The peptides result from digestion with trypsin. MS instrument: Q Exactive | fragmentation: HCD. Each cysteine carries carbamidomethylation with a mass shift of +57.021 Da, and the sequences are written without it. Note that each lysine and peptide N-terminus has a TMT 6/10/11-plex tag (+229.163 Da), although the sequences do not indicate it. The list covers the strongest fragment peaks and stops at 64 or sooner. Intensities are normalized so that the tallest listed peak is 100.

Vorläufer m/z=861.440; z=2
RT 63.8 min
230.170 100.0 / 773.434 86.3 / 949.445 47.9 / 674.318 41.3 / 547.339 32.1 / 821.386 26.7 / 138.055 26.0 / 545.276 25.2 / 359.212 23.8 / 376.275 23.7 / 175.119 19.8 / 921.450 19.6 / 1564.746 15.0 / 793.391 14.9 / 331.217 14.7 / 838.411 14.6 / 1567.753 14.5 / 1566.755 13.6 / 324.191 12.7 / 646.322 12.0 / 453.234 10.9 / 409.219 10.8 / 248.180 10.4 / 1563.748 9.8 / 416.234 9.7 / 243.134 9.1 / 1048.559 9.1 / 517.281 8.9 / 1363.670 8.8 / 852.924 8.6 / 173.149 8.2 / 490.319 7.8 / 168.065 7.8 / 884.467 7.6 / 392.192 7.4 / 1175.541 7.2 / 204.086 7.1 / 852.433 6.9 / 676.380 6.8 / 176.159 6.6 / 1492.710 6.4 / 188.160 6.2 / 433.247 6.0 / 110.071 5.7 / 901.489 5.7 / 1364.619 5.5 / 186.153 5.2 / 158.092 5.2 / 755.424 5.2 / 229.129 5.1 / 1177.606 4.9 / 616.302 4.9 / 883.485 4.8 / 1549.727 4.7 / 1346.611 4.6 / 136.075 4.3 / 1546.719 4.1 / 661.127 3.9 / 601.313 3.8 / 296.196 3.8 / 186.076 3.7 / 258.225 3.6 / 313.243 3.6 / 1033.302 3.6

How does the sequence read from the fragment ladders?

Taking the precursor at m/z 861.440 with its charge of 2+, we get a neutral mass of 1720.865 Da.

Series: y; read from: C-terminus; start: water plus a proton (19.018):
y1 376.275: +357.257 = K(+229.16)
y2 490.319: +114.044 = N
y3 547.339: +57.020 = G
y4 676.380: +129.041 = E
y5 773.434: +97.054 = P
y6 901.489: +128.055 = Q
y7 1048.559: +147.070 = F
y8 1177.606: +129.047 = E
y(n) 1363.670: +186.064 = tentatively W, or A + D, or E + G, order unknown
Gap from the last y ion to MH+: 358.20 = E with the terminal +229.16

Start at 1.007 (a proton) and follow the b series from the N-terminus:
b1 359.212: +358.205 = E with the terminal +229.16
b2 416.234: +57.022 = G
b3 545.276: +129.042 = E
b4 674.318: +129.042 = E
b5 821.386: +147.068 = F
b6 949.445: +128.059 = Q
b8 1175.541: +226.096 = tentatively E + P, order unknown
b10 1346.611: +171.070 = tentatively G + N, order unknown
The last b ion falls 357.25 short of MH+ minus water, which corresponds to K(+229.16)

The matched peptide is EGEEFQPEGNK, calculated mass 1720.867 Da.

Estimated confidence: 99%
Peak annotations: 376.275 [y1], 490.319 [y2], 547.339 [y3], 676.380 [y4], 773.434 [y5], 901.489 [y6], 1048.559 [y7], 1177.606 [y8], 1363.670 [y10], 359.212 [b1], 416.234 [b2], 545.276 [b3], 674.318 [b4], 821.386 [b5], 949.445 [b6], 1175.541 [b8], 1346.611 [b10], 755.424 [y5-H2O], 883.485 [y6-H2O], 884.467 [y6-NH3], 331.217 [a1], 517.281 [a3], 646.322 [a4], 793.391 [a5], 921.450 [a6], 852.433 [p-H2O 2+], 852.924 [p-NH3 2+], 230.170 [whole tag]